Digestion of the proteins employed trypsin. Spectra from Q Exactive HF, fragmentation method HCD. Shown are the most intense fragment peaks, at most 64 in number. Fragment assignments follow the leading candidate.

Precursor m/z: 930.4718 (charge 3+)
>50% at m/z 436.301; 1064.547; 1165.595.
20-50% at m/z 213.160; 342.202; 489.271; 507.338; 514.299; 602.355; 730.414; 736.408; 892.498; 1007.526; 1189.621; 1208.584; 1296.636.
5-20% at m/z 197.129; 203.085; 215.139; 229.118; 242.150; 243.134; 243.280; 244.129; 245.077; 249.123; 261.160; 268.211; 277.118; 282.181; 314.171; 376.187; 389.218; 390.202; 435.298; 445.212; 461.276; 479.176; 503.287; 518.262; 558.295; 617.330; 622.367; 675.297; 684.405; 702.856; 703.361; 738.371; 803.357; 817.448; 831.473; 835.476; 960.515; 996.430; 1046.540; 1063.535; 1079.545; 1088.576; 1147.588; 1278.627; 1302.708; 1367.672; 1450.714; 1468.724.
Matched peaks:
436.301	y(4)
1064.547	y(11)
1165.595	y(12)
736.408	y(7)
892.498	y(9)
213.160	b(2)
507.338	y(5)
489.271	b(4)
342.202	b(3)
1208.584	b(10)
1007.526	y(10)
1296.636	y(13)
730.414	b(6)
602.355	b(5)
1367.672	y(14)
268.211	y(2)
622.367	y(6)
1468.724	y(15)
282.181	PAL internal
197.129	IT-H2O internal
835.476	y(8)
1079.545	b(9)
461.276	a(4)
376.187	VEF internal
245.077	DE internal
277.118	EF internal
243.134	EI internal
817.448	b(7)
229.118	VE internal
215.139	IT internal
1278.627	y(13)-H2O
479.176	SFDE internal
390.202	EFL internal
389.218	FLQ internal
203.085	AM internal
1450.714	y(15)-H2O
261.160	FL internal
249.123	EF-CO internal
1147.588	y(12)-H2O
518.262	EFLQ internal
1046.540	y(11)-H2O
242.150	LQ internal
Match: IVEFLQSFDEITAMTGDGVNDAPALK[+8.0142]
P(correct): 90%
Modified residues: a heavy SILAC label on K26 | Molecular formula: C117[13C]6H193N27[15N]2O42S | Monoisotopic mass: 2788.3721 Da | Error: +7.7 ppm | Bond coverage: 21 of 25 | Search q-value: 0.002 | Order not fixed by the main ion series: I1-V2, F8-D9, P23-A24, L25-K26